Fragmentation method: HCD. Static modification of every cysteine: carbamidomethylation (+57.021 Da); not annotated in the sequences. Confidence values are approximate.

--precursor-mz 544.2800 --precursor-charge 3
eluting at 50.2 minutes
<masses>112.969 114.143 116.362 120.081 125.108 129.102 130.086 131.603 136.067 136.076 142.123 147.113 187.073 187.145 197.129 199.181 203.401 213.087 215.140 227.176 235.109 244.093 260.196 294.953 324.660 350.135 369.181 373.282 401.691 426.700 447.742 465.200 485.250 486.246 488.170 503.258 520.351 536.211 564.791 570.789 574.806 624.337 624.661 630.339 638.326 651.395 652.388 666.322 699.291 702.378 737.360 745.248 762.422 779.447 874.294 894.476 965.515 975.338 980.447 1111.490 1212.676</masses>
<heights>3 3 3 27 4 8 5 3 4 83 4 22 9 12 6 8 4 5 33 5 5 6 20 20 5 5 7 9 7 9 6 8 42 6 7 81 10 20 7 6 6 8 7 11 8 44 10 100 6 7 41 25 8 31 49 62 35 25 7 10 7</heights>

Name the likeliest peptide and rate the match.
RGTTSYADQMFLLK
P(correct): 0.99

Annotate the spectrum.
147.113 -> y1 | 260.196 -> y2 | 373.282 -> y3 | 187.145 -> y3^2 | 520.351 -> y4 | 651.395 -> y5 | 779.447 -> y6 | 894.476 -> y7 | 447.742 -> y7^2 | 965.515 -> y8 | 564.791 -> y9^2 | 503.258 -> b5 | 666.322 -> b6 | 737.360 -> b7 | 369.181 -> b7^2 | 426.700 -> b8^2 | 980.447 -> b9 | 1111.490 -> b10 | 129.102 -> y1-18 | 130.086 -> y1-17 | 762.422 -> y6-17 | 485.250 -> b5-18 | 324.660 -> b6-18^2 | 638.326 -> a6 | 187.073 -> int(AD) | 199.181 -> int(LL-28) | 227.176 -> int(LL) | 235.109 -> int(YA) | 244.093 -> int(DQ) | 350.135 -> int(YAD) | 120.081 -> immonium F | 136.076 -> immonium Y

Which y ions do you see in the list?
y1, y2, y3, y4, y5, y6, y7, y8 and y9.

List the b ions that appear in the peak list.
b5, b6, b7, b8, b9 and b10.

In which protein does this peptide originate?
Short transient receptor potential channel 4-associated protein (TRPC4AP, Q8TEL6), residues 544 to 557.

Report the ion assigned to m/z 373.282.
m/z 373.282 is y3: the last 3 residues (LLK), charge 1+.